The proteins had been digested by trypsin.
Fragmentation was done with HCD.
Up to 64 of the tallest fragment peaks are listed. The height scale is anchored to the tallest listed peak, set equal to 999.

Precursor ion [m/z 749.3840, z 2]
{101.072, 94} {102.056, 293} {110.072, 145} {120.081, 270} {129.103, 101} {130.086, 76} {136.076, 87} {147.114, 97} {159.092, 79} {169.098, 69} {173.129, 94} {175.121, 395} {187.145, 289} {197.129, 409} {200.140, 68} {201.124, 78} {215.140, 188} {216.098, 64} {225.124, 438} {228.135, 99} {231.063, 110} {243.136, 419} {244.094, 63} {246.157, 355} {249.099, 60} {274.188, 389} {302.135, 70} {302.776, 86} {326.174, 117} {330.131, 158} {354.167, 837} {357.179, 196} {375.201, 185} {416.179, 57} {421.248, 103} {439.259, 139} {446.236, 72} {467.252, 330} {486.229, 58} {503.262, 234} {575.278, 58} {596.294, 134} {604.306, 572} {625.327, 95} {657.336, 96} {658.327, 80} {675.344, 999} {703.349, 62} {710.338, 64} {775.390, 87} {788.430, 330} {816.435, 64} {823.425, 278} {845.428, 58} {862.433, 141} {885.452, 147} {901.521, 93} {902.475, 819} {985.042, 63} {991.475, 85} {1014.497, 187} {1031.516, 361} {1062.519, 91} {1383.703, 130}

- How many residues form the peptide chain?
  It contains 13 residues.

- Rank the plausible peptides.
  (pyro)-QLELENLATQEAR
Chance of being right: 99%

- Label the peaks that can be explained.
  101.07 imm(Q), 102.06 imm(E), 175.12 y1, 197.13 a2, 200.14 internal NL-CO, 215.14 internal LE-CO, 216.10 internal EN-CO, 225.12 b2, 228.14 internal NL, 243.14 internal LE, 244.09 internal EN, 246.16 y2, 326.17 a3, 354.17 b3, 357.18 internal LEN, 375.20 y3, 439.26 a4, 467.25 b4, 486.23 y4-NH3, 503.26 y4, 596.29 b5, 604.31 y5, 657.34 y6-H2O, 675.34 y6, 710.34 b6, 788.43 y7, 823.43 b7, 885.45 y8-NH3, 902.48 y8, 1014.50 y9-NH3, 1031.52 y9

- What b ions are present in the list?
  b2, b3, b4, b5, b6 and b7.

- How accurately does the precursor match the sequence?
  theoretical_mz=749.3808; error=+4.2 ppm.

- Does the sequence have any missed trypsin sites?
  Missed cleavages: none.

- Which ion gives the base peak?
  m/z 675.344 is y6: the last 6 residues (ATQEAR), charge 1+.